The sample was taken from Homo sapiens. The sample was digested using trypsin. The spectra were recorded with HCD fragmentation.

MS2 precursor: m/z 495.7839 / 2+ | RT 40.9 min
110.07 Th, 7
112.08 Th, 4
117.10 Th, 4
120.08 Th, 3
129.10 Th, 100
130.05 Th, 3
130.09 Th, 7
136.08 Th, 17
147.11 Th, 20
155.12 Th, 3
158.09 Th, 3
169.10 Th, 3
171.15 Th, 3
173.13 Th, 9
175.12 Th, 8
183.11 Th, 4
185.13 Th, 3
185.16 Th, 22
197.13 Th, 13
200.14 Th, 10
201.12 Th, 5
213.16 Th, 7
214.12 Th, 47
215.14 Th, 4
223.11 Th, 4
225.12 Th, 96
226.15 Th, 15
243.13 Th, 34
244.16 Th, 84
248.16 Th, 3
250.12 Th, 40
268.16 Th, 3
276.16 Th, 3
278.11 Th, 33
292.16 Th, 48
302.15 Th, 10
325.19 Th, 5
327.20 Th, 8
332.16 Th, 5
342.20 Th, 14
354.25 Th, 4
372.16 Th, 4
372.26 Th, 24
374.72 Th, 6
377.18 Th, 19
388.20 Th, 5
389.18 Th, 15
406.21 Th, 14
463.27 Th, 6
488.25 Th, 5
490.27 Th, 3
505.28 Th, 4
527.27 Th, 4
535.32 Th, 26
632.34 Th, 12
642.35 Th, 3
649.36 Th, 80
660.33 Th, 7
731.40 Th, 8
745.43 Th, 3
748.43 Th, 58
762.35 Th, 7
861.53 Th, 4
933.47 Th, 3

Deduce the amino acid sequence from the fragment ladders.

Neutral precursor mass: 989.553 Da, from m/z 495.7839 at charge 2+.

y fragments, read from the C-terminus, starting with one water and one proton (19.018):
y1 147.11: +128.09 = K
y2 244.16: +97.05 = P
y3 372.26: +128.10 = K
y4 535.32: +163.06 = Y
y5 649.36: +114.04 = N
y6 748.43: +99.07 = V
y7 861.53: +113.10 = L/I
Step from the last y ion to MH+: 129.03 = perhaps E

The b series goes from the N-terminus, and its starting value is a proton (1.007):
b1 130.05: +129.04 = perhaps E
b2 243.13: +113.08 = L/I
b3 342.20: +99.07 = V

That gives {129.04}LVNYKPK; these steps do not settle the rest. L stands for leucine or isoleucine, which have the same mass.

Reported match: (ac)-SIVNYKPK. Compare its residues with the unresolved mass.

129.04: (ac)-S, 129.043 by calculation
Total: 989.555 Da calculated, 989.553 Da from the precursor.

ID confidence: 99%
Matched peaks:
129.10 y1-H2O
225.12 b2-H2O
244.16 y2
649.36 y5
748.43 y6
292.16 YK internal
214.12 VN internal
250.12 NY-CO internal
243.13 b2
278.11 NY internal
535.32 y4
372.26 y3
185.16 IV-CO internal
147.11 y1
377.18 VNY internal
136.08 imm Y
226.15 y2-H2O
342.20 b3
406.21 NYK internal
632.34 y5-NH3
731.40 y6-NH3
327.20 IVN internal
130.09 y1-NH3
213.16 IV internal
374.72 y6^2+
325.19 y5^2+
215.14 a2
354.25 y3-H2O
861.53 y7
505.28 VNYK internal
130.05 b1
490.27 IVNY internal
268.16 y4^2+